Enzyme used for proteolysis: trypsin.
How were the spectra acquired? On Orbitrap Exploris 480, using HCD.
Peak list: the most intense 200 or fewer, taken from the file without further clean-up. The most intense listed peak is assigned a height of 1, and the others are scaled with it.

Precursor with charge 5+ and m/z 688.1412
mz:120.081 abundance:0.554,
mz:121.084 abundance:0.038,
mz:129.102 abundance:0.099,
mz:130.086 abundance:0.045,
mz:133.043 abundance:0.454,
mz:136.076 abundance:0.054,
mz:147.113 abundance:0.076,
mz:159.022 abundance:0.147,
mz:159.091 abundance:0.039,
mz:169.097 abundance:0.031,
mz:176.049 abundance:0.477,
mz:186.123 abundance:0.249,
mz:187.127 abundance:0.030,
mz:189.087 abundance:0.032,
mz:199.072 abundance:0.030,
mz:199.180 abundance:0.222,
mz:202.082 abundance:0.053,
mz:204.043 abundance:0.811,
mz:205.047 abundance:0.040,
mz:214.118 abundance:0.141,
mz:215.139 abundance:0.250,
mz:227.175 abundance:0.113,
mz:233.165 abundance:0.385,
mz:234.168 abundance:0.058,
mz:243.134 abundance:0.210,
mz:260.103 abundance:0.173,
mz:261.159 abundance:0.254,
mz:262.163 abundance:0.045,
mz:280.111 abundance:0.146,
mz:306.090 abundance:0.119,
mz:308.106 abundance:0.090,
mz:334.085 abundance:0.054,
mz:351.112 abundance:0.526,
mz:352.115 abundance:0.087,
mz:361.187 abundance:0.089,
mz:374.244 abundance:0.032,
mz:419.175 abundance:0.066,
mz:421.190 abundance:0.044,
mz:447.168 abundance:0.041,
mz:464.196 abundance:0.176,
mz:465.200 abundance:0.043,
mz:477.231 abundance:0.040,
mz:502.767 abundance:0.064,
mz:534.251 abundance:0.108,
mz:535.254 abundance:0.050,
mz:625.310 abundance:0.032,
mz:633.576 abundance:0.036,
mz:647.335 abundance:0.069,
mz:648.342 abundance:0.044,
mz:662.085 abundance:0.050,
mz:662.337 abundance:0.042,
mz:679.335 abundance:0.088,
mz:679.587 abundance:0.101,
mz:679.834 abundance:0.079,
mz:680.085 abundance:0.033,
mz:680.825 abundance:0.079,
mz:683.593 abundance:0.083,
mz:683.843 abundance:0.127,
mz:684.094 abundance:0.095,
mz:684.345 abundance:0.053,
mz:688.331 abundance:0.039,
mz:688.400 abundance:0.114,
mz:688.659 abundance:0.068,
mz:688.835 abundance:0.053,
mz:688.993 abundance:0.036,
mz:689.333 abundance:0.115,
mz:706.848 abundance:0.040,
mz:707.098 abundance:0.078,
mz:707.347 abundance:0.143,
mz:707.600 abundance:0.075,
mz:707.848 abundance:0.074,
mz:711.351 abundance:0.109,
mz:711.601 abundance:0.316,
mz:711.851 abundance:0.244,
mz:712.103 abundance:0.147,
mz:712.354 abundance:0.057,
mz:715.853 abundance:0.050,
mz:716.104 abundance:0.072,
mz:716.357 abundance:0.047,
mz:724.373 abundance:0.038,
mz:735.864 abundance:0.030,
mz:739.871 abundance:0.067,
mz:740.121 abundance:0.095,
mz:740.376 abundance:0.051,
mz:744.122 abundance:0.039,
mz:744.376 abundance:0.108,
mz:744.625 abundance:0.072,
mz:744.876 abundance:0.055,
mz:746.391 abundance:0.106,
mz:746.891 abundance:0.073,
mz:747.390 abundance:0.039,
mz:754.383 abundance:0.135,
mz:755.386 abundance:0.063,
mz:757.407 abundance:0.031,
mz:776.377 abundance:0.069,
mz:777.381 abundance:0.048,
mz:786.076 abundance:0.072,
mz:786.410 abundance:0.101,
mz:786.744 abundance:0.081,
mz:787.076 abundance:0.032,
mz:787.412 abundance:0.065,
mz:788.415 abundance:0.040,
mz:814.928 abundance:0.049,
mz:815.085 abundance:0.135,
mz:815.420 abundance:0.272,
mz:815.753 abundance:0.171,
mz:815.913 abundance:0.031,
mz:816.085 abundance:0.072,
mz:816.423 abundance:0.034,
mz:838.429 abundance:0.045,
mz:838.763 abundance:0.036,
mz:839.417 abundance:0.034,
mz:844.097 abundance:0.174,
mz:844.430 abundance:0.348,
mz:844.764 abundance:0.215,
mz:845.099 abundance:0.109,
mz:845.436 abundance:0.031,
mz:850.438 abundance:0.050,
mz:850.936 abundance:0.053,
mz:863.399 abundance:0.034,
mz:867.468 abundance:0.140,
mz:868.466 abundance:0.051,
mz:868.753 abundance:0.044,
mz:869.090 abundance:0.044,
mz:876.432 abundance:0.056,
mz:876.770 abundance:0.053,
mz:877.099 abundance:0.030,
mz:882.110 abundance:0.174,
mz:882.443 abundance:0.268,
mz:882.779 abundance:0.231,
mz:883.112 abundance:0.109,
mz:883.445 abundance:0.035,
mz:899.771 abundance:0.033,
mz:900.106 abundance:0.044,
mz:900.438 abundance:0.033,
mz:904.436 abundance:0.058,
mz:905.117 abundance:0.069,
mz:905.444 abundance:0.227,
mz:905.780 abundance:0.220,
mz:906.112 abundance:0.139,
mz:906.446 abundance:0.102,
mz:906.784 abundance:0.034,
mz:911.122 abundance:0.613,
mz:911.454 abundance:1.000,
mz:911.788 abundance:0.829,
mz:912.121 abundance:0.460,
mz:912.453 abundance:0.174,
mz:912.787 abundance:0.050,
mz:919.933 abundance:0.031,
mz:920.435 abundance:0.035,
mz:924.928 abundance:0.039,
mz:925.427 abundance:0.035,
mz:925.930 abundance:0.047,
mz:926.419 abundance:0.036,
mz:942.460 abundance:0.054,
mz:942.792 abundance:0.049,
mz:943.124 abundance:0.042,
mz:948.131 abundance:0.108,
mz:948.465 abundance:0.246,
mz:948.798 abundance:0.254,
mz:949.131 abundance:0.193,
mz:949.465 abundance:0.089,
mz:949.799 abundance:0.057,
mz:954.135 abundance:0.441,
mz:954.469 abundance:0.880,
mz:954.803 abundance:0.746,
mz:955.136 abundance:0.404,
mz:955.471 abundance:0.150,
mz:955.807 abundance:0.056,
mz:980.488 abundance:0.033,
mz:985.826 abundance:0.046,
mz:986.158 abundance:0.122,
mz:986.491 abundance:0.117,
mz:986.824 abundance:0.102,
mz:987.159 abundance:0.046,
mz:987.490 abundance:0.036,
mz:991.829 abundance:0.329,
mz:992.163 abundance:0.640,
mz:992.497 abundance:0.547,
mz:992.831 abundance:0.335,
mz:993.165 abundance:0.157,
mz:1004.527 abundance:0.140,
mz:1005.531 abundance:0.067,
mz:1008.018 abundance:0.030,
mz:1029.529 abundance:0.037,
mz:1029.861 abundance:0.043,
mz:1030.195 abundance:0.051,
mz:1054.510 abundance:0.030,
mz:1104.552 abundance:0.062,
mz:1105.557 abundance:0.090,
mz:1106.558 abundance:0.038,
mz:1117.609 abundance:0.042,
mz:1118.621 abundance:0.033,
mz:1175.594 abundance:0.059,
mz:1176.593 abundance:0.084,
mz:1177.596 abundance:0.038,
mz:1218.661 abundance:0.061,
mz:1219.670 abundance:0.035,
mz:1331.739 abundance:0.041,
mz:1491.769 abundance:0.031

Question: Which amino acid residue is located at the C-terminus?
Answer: Lysine (K).

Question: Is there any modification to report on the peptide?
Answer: Yes. Modification list: carbamylation on the N-terminus, carbamidomethylation on C1 and carbamidomethylation on C17.

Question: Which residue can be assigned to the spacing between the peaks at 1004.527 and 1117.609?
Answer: Difference 113.082, in line with leucine or isoleucine (L/I) (residue mass 113.084).

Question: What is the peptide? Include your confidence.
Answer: [+43.0058]-C[+57.0215]FLLESNSSSVRWQAHC[+57.0215]LTLHIYRNSSK [probable]

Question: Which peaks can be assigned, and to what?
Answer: 120.081 imm. F, 121.084 imm. F isotope, 129.102 y1-H2O, 130.086 y1-NH3, 133.043 imm. C(cam), 136.076 imm. Y, 147.113 y1, 159.091 imm. W, 176.049 a1, 204.043 b1, 205.047 b1 isotope, 351.112 b2, 352.115 b2 isotope, 374.244 internal FLL, 464.196 b3, 465.200 b3 isotope, 502.767 y8++, 746.391 y12++, 746.891 y12++ isotope, 747.390 y12++ 2nd isotope, 754.383 y6, 755.386 y6 isotope, 786.076 y19+++, 786.410 y19+++ isotope, 786.744 y19+++ 2nd isotope, 787.076 y19+++ 3rd isotope, 815.085 y20+++, 815.420 y20+++ isotope, 815.753 y20+++ 2nd isotope, 816.085 y20+++ 3rd isotope, 844.097 y21+++, 844.430 y21+++ isotope, 844.764 y21+++ 2nd isotope, 845.099 y21+++ 3rd isotope, 850.438 y14++, 850.936 y14++ isotope, 867.468 y7, 868.466 y7 isotope, 882.110 y22+++, 882.443 y22+++ isotope, 882.779 y22+++ 2nd isotope, 883.112 y22+++ 3rd isotope, 911.122 y23+++, 911.454 y23+++ isotope, 911.788 y23+++ 2nd isotope, 912.121 y23+++ 3rd isotope, 954.135 y24+++, 954.469 y24+++ isotope, 954.803 y24+++ 2nd isotope, 955.136 y24+++ 3rd isotope, 991.829 y25+++, 992.163 y25+++ isotope, 992.497 y25+++ 2nd isotope, 992.831 y25+++ 3rd isotope, 1004.527 y8, 1005.531 y8 isotope, 1029.529 y26+++, 1029.861 y26+++ isotope, 1030.195 y26+++ 2nd isotope, 1117.609 y9, 1118.621 y9 isotope, 1218.661 y10, 1219.670 y10 isotope, 1331.739 y11, 1491.769 y12

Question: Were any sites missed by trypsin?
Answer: missed=2; after R12 and R24.

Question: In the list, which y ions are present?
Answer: y1, y6, y7, y8, y9, y10, y11, y12, y14, y19, y20, y21, y22, y23, y24, y25 and y26.

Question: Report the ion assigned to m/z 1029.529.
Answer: m/z 1029.529 is labelled y26+++, which refers to the last 26 residues (LLESNSSSVRWQAHCLTLHIYRNSSK), charge 3+.

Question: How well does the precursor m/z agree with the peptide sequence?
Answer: By calculation the m/z is 688.1386, which means an error of +3.8 ppm.